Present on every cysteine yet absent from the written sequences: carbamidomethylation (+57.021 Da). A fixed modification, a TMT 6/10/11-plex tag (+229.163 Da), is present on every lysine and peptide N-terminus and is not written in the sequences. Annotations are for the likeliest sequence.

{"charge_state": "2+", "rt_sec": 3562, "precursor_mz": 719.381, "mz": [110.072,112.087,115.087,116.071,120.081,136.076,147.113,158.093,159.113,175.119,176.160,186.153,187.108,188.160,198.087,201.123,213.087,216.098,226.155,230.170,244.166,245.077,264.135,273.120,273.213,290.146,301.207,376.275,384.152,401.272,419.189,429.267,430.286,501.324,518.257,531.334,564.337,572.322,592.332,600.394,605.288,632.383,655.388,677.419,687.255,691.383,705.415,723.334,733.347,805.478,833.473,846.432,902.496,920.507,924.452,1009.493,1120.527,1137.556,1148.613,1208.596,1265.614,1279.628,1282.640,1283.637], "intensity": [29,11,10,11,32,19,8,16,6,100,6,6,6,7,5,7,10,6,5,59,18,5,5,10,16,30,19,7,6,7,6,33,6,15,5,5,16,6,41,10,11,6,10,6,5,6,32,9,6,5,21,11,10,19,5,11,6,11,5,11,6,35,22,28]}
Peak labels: 175.119 -> y1; 230.170 -> intact tag; 592.332 -> b3; 429.267 -> b2; 705.415 -> b4; 290.146 -> y2; 833.473 -> b5; 301.207 -> b1; 136.076 -> immonium Y; 920.507 -> b6; 273.213 -> a1; 564.337 -> a3; 158.093 -> y1-NH3; 605.288 -> y5; 1137.556 -> y9; 112.087 -> immonium R-NH3; 1009.493 -> y8; 846.432 -> y7; 273.120 -> y2-NH3; 902.496 -> b6-H2O; 401.272 -> a2; 1120.527 -> y9-NH3; 677.419 -> a4; 419.189 -> y3; 733.347 -> y6; 159.113 -> internal SV-CO; 216.098 -> internal QS; 187.108 -> internal SV; 198.087 -> internal QS-H2O; 245.077 -> internal ED; 805.478 -> a5; 518.257 -> y4; 1148.613 -> b8
Top candidate: AQYLQSVEDR
Probability correct: 99%
Modifications: only the fixed ones
Intensity explained: 62%
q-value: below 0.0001
Organism: Drosophila melanogaster

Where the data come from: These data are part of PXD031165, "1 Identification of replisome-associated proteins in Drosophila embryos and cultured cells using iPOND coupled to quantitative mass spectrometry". Organism(s): Drosophila melanogaster. Sample details: extract: iPOND streptavidin pull-down of EdU-labelled nascent chromatin; multiplexed conditions: EdU pulse and thymidine chase replicates. Enzyme used for proteolysis: trypsin. How were the ions fragmented? By HCD.